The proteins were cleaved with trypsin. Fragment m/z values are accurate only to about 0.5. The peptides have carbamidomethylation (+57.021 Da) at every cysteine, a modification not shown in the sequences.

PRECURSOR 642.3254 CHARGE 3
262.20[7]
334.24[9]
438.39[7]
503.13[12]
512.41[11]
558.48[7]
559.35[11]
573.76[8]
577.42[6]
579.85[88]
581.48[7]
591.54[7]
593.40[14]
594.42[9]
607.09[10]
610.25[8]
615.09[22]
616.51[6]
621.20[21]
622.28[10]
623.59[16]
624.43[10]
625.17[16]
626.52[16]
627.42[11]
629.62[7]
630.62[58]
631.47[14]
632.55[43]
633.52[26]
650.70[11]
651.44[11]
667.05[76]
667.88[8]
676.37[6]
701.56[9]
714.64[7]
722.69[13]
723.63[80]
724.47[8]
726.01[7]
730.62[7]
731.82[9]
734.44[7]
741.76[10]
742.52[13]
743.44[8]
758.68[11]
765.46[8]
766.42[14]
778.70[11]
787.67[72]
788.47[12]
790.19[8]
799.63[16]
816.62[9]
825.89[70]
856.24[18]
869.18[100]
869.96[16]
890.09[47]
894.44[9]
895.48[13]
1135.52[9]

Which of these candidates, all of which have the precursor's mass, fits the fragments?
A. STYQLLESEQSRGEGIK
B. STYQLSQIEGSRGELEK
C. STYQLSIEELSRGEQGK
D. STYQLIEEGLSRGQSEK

B fits best.

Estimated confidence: 99%
Peak assignments:
- b(3)-H2O, 334.24
- y(8) 2+, 438.39
- y(9) 2+, 503.13
- y(10) 2+, 559.35
- y(15) 3+, 579.85
- b(5), 593.40
- y(11) 2+, 623.59
- y(12) 2+, 667.05
- y(13) 2+, 723.63
- y(14) 2+, 787.67
- b(15)-H2O 2+, 816.62
- b(15) 2+, 825.89
- y(15) 2+, 869.18
- b(16) 2+, 890.09